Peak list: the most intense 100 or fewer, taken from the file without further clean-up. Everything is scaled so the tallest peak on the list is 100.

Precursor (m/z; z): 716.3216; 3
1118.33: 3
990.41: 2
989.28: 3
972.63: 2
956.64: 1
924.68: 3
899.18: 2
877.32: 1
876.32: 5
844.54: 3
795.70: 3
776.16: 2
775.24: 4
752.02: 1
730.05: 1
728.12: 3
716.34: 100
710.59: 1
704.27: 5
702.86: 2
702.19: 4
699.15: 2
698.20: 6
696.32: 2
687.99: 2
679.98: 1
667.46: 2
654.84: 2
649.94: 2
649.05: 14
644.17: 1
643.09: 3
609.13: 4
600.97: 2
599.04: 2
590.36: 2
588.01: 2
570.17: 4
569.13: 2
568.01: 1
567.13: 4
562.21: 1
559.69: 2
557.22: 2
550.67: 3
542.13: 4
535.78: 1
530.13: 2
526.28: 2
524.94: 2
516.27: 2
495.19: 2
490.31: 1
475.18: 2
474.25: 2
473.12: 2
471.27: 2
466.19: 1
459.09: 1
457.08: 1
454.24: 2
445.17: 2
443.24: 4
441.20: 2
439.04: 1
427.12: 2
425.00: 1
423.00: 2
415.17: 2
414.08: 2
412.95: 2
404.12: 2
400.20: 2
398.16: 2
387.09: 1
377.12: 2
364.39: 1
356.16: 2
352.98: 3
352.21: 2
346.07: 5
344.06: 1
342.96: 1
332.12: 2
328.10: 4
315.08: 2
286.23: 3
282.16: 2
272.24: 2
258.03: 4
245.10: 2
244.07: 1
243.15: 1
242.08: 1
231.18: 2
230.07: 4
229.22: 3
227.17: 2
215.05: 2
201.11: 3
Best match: DSPC[Carbamidomethyl]GQVADVEITAHYNDR 99%
Chemical formula: C88H135N27O34S | Mass error: +2.1 ppm | Bonds covered: 12 of 18 | From protein: N5-carboxyaminoimidazole ribonucleotide synthase (purK, P12045) | Position in protein: 43-61 | Residues whose order the peaks leave open: D1-S2, P3-C4, G5-Q6, A8-D9, N17-R19
Annotated peaks: 404.12: y3 +NDR, 567.13: y4 +Y, 704.27: y5 +H, 775.24: y6 +A, 876.32: y7 +T, 989.28: y8 +I, 1118.33: y9 +E, 559.69: y9^2, 609.13: y10^2 +V, 702.19: y12^2 +AD, 752.02: y13^2 +V, 844.54: y15^2 +GQ, 649.05: y17^3 +PC[Carbamidomethyl], 387.09: y3-NH3, 568.01: y4 13C, 877.32: y7 13C, 990.41: y8 13C

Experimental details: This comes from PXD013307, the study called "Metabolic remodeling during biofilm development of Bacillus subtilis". The sample originates from Bacillus subtilis subsp. subtilis NCIB 3610 = ATCC 6051 = DSM 10. Conditions of this sample: strain: NCIB 3610; material: pellicle biofilm cells; time: 32 h. Proteolysis: trypsin. Frag. method: HCD. Low-resolution MS/MS; allow 0.5 m/z on fragment masses.